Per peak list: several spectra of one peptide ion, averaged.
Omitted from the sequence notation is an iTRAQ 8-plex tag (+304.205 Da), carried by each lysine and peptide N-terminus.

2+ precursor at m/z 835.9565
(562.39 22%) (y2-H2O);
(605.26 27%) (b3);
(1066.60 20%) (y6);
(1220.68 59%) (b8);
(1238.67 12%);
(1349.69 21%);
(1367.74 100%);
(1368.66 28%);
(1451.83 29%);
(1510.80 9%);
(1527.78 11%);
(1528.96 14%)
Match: ATQEEVEEK
Probability correct: 90%
Modifications: only the fixed ones
Chemical formula: C57[13C]14H119N17[15N]2O26
Intensity explained: 36%
Bond coverage: 2 of 8
Organism: Arabidopsis thaliana

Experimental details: The origin of the sample is Arabidopsis thaliana. Dissociation method: CID. Fragment m/z values are accurate only to about 0.5.